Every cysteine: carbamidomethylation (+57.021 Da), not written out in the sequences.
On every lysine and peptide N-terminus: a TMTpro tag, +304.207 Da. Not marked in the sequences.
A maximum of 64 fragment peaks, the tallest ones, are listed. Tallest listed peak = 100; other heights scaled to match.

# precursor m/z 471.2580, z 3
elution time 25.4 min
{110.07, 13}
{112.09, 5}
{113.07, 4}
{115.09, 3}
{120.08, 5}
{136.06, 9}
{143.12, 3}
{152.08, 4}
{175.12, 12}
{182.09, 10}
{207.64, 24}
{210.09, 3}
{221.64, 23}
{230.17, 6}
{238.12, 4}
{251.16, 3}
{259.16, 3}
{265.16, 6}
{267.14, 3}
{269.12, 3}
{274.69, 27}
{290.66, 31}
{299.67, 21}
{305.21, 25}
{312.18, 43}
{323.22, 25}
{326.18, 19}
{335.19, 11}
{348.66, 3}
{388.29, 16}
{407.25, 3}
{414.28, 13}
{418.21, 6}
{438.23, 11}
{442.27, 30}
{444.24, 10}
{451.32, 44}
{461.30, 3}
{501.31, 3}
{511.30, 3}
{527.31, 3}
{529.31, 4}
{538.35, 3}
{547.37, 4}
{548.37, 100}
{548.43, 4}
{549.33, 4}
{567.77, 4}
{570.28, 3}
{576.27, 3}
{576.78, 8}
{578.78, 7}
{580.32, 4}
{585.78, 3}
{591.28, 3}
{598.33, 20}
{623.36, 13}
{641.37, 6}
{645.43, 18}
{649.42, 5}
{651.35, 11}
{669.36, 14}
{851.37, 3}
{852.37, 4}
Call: HSS(ph)APPK (confident, 98%)
Mass error: +0.3 ppm | Intensity explained: 54% | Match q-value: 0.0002 | Precursor neutral mass: 1410.752 Da | Residues whose order the peaks leave open: none
Annotated peaks:
y1 451.32
y2 548.37
y2²⁺ 274.69
y3 645.43
y3²⁺ 323.22
b1 442.27
b1²⁺ 221.64
b2 529.31
b2²⁺ 265.16
b3²⁺ 348.66
b2-H2O 511.30
b3-H3PO4 598.33
b3-H3PO4²⁺ 299.67
b4-H3PO4 669.36
b4-H3PO4²⁺ 335.19
a1 414.28
a2 501.31
immonium H 110.07
whole tag 305.21

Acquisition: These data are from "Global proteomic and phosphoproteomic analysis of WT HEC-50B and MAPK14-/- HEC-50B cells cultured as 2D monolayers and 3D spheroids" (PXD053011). Species sampled: Homo sapiens. Experimental condition: strain: HEC-50B; material: cells; time: 12 days culture; extract: phosphopeptides (Fe-NTA enrichment); mixed conditions: wild type and MAPK14 knockout, 2D monolayer and 3D spheroid; fraction: 4. Proteins were proteolysed with trypsin. The instrument in this experiment was Orbitrap Exploris 480; ions were fragmented by HCD.